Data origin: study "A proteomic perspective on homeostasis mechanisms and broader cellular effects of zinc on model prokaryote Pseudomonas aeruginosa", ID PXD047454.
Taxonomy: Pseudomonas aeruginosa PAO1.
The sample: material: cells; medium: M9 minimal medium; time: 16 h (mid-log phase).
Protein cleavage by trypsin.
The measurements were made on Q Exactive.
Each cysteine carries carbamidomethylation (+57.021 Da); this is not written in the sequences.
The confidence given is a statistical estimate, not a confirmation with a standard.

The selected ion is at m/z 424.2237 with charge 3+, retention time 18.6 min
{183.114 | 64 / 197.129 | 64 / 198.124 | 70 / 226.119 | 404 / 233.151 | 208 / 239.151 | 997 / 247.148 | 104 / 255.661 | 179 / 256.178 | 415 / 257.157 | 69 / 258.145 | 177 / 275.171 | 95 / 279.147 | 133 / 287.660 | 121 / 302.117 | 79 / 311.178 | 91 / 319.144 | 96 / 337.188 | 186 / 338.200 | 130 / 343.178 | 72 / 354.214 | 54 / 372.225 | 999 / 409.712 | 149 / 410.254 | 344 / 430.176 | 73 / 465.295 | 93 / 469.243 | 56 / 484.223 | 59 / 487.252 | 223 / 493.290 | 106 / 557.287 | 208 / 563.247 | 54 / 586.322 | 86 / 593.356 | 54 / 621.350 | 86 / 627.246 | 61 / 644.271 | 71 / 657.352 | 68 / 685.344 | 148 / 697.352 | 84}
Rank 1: VRPGM[Oxidation]QVDPQK, 0.99
Molecular formula: C53H91N17O17S
Theoretical neutral mass: 1269.6500 Da
Mass error: -0.5 ppm
Bonds covered: 7 of 10
Protein: Resistance-Nodulation-Cell Division (RND) multidrug efflux membrane fusion protein MexE (mexE, Q9I0Y9)
Organism: Pseudomonas aeruginosa
Neutral mass: 1269.649 Da
Peak identities:
{183.114 | 64 <?> / 197.129 | 64 <?> / 198.124 | 70 <PQ-CO internal> / 226.119 | 404 <PQ internal> / 233.151 | 208 <?> / 239.151 | 997 <b2-NH3> / 247.148 | 104 <?> / 255.661 | 179 <?> / 256.178 | 415 <b2> / 257.157 | 69 <?> / 258.145 | 177 <y2-NH3> / 275.171 | 95 <y2> / 279.147 | 133 <b5²⁺> / 287.660 | 121 <?> / 302.117 | 79 <PGM[Oxidation] internal> / 311.178 | 91 <?> / 319.144 | 96 <?> / 337.188 | 186 <?> / 338.200 | 130 <?> / 343.178 | 72 <b6²⁺> / 354.214 | 54 <y3-H2O> / 372.225 | 999 <y3> / 409.712 | 149 <?> / 410.254 | 344 <b4> / 430.176 | 73 <PGM[Oxidation]Q internal> / 465.295 | 93 <?> / 469.243 | 56 <y4-H2O> / 484.223 | 59 <?> / 487.252 | 223 <y4> / 493.290 | 106 <b5-CH4SO> / 557.287 | 208 <b5> / 563.247 | 54 <?> / 586.322 | 86 <y5> / 593.356 | 54 <?> / 621.350 | 86 <b6-CH4SO> / 627.246 | 61 <?> / 644.271 | 71 <PGM[Oxidation]QVD internal> / 657.352 | 68 <a6> / 685.344 | 148 <b6> / 697.352 | 84 <y6-NH3>}